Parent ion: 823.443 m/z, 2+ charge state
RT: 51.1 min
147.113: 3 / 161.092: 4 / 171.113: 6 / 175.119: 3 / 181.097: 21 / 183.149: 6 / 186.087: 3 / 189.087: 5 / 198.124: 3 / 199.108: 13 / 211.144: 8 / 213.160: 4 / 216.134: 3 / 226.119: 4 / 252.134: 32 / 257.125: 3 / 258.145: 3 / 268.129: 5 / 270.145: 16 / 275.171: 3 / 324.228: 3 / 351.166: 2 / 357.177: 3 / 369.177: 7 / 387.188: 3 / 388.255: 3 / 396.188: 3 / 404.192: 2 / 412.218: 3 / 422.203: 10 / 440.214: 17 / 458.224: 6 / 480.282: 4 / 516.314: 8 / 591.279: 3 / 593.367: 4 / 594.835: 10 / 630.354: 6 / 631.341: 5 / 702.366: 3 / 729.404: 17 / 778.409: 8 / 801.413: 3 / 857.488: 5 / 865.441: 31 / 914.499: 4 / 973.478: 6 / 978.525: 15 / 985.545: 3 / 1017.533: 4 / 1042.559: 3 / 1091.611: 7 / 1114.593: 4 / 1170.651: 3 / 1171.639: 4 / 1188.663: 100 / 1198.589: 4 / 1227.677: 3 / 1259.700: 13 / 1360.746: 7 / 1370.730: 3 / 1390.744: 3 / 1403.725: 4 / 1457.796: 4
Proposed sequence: TSPTAPLISFDQLQK - near certain, 99%
Monoisotopic mass: 1644.8723 Da
Share of listed intensity explained: 81%
Bonds covered: 13 of 14
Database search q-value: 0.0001
From protein: ABC transporter (slr1735, P73721)
Protein positions: 2-16
Protein's organism: Synechocystis sp.
Residues whose order the peaks leave open: T1-S2
Annotation: 147.113 [y1], 161.092 [a2], 171.113 [int. PT-28], 181.097 [int. PT-18], 183.149 [int. PL-28], 189.087 [b2], 199.108 [int. PT], 211.144 [int. PL], 252.134 [int. PTA-18], 258.145 [a3], 268.129 [b3-18], 270.145 [int. PTA], 275.171 [y2], 324.228 [int. PLI], 357.177 [int. DQL], 369.177 [b4-18], 387.188 [b4], 388.255 [y3], 440.214 [b5-18], 458.224 [b5], 480.282 [int. PTAPL], 516.314 [y4], 593.367 [int. PTAPLI], 594.835 [y10^2], 630.354 [y11^2], 631.341 [y5], 729.404 [y13^2], 778.409 [y6], 865.441 [y7], 978.525 [y8], 1091.611 [y9], 1170.651 [y10-18], 1171.639 [y10-17], 1188.663 [y10], 1259.700 [y11], 1360.746 [y12], 1457.796 [y13]

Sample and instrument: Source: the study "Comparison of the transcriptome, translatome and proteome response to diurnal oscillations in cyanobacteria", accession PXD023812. The sample comes from Synechocystis sp. PCC 6803 substr. GT-I. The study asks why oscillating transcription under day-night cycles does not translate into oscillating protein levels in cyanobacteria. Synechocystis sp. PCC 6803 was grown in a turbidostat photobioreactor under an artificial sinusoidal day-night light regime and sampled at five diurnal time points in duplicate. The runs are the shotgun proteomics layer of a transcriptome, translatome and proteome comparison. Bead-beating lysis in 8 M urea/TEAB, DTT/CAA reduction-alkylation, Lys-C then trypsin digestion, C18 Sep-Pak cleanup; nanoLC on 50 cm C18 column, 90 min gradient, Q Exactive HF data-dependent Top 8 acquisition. The sample: strain: PCC 6803 substrain GT-I; material: cells; medium: BG-11; setting: turbidostat photobioreactor, artificial day-night light regime, 7% CO2. Enzyme used for proteolysis: trypsin. Spectra were acquired by HCD fragmentation; the instrument was Q Exactive HF.